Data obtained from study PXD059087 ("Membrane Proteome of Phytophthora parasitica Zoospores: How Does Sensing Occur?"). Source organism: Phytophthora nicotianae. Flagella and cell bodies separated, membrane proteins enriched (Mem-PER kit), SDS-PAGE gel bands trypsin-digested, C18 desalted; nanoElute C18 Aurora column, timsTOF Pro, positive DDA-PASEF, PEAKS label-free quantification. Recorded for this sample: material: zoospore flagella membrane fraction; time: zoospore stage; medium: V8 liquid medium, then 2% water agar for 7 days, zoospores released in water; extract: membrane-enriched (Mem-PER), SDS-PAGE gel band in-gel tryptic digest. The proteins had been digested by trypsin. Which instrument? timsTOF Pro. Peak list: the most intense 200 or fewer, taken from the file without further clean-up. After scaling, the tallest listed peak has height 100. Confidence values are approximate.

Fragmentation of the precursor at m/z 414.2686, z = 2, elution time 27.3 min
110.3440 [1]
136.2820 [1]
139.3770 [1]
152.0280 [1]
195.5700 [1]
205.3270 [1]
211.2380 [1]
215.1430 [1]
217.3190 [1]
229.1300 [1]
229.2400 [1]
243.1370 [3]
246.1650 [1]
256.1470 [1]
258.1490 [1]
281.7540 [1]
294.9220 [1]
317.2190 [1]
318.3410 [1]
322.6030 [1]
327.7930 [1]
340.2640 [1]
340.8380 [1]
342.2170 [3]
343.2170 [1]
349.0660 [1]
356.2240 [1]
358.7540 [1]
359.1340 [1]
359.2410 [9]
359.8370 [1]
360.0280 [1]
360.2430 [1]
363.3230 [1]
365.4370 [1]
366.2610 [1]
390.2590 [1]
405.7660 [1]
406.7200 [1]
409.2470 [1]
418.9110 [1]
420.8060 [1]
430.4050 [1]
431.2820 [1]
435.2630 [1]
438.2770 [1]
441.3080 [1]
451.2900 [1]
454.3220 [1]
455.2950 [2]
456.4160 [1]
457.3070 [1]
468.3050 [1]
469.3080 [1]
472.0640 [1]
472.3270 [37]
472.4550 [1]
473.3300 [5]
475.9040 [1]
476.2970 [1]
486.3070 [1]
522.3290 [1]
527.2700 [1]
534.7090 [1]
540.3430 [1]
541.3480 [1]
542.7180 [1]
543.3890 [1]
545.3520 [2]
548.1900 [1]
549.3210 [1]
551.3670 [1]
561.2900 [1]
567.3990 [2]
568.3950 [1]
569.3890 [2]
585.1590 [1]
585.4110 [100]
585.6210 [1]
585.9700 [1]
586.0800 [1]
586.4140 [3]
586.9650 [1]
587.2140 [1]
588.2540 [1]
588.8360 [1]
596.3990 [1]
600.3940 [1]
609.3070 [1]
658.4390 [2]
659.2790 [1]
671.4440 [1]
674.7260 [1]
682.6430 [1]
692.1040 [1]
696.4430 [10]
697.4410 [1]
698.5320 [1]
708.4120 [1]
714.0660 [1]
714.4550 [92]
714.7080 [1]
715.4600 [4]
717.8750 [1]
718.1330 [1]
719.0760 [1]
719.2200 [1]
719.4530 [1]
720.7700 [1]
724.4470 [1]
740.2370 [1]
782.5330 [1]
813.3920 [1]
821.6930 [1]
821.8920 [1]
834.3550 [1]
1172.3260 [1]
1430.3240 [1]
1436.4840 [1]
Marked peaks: 359.2410 = y3, 472.3270 = y4, 585.4110 = y5, 714.4550 = y6, 243.1370 = b2, 356.2240 = b3, 229.1300 = y2-NH3, 342.2170 = y3-NH3, 455.2950 = y4-NH3, 696.4430 = y6-H2O, 451.2900 = b4-H2O, 215.1430 = a2, 405.7660 = precursor-NH3++, 340.2640 = int(ILL), 469.3080 = int(EILL), 343.2170 = y3-NH3 isotope, 360.2430 = y3 isotope, 473.3300 = y4 isotope, 697.4410 = y6-H2O isotope, 715.4600 = y6 isotope
Putative peptide: IEILLAR
How sure: probable
Calculated mass: 826.5276 Da; Precursor error: -6.0 ppm; Observed mass: 826.523 Da